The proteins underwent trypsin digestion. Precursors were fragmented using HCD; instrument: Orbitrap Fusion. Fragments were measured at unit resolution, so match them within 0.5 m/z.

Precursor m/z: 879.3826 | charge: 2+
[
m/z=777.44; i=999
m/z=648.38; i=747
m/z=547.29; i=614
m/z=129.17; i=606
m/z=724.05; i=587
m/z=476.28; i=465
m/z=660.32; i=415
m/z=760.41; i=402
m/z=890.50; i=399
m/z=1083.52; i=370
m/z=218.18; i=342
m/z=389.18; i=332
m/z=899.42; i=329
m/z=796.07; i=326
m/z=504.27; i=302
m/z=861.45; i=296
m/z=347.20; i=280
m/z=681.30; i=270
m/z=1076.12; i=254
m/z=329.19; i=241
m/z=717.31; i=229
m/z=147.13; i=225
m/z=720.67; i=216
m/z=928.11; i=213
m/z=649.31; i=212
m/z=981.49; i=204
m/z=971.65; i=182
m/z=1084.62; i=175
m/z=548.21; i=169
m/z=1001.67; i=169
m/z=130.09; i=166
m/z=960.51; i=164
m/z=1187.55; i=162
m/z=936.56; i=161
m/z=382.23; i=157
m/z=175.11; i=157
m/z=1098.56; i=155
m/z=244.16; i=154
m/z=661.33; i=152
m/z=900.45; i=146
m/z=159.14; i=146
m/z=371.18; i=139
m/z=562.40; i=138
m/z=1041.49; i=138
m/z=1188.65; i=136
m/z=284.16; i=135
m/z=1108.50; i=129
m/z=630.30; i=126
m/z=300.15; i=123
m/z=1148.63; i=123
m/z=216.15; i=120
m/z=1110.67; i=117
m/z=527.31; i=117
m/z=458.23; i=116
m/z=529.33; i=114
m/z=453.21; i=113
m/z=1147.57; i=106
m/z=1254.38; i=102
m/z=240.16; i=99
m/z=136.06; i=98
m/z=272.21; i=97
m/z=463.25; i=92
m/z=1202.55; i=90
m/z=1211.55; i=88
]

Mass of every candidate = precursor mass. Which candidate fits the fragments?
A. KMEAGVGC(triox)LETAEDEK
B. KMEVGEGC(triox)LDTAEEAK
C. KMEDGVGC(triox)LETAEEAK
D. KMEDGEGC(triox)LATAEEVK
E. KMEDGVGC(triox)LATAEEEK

The answer is C.

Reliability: 90%
Ion assignments: 129.17: y1-18, 147.13: y1, 218.18: y2, 329.19: y3-18, 347.20: y3, 371.18: b3-18, 389.18: b3, 458.23: y4-18, 476.28: y4, 504.27: b4, 529.33: y5-18, 547.29: y5, 548.21: y5 isotope, 630.30: y6-18, 648.38: y6, 649.31: y6 isotope, 660.32: b6, 661.33: b6 isotope, 717.31: b7, 760.41: y7-17, 777.44: y7, 890.50: y8, 981.49: b9, 1041.49: y9, 1098.56: y10, 1211.55: b11